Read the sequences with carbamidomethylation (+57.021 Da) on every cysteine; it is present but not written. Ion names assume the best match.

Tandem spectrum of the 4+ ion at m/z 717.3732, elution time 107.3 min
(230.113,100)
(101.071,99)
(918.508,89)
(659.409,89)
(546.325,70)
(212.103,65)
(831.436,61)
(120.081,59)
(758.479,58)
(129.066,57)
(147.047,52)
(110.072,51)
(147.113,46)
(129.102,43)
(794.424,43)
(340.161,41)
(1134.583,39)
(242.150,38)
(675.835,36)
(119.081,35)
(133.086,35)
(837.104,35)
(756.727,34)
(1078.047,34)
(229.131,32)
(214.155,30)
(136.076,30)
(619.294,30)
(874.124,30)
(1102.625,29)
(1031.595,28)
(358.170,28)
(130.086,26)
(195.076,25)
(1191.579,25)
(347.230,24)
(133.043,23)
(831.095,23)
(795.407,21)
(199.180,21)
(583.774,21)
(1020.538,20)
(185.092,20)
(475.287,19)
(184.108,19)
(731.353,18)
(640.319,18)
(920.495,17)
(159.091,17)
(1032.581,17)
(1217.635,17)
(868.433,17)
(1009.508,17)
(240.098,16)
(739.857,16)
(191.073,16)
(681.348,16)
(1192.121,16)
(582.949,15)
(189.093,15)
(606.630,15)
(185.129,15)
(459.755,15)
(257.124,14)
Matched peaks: 147.113 y1+ +K, 347.230 y3+ +TV, 475.287 y4+ +Q, 546.325 y5+ +A, 659.409 y6+ +L, 758.479 y7+ +V, 918.508 y8+ +C, 459.755 y8++, 1031.595 y9+ +L, 1102.625 y10+ +A, 920.495 y16++, 1020.538 y18++ +EA, 1078.047 y19++ +D, 1134.583 y20++ +L, 756.727 y20+++, 794.424 y21+++ +I, 837.104 y22+++ +Q, 129.066 b2+ +GA, 230.113 b3+ +T, 358.170 b4+ +Q, 129.102 y1-H2O+, 130.086 y1-NH3+, 212.103 b3-H2O+, 340.161 b4-H2O+, 1009.508 b10-H2O+, 101.071 a2+, 185.129 internal AL, 214.155 internal QI-CO, 229.131 internal QQ-CO, 242.150 internal QI, 257.124 internal QQ, 110.072 imm(H), 133.043 imm(C(cam))
Ranking:
  GATQQILDEAERSLHDALCVLAQTVK (confidence 0.99)
Mods: only the fixed ones
Elemental formula: C121H204N36O42S
Bonds covered: 17 of 25
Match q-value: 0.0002
Precursor neutral mass: 2865.464 Da
Order not fixed by the main ion series: G1-A2, E9-A10, E11-D16, T24-V25

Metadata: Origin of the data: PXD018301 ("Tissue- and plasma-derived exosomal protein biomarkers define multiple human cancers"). The study covers Homo sapiens and Mus musculus. Sample details: strain: 4T1 (breast cancer cell line); material: exosomes from cell culture supernatant; extract: sequential ultracentrifugation, tryptic digest. The proteins had been digested by trypsin. Fragmentation by HCD.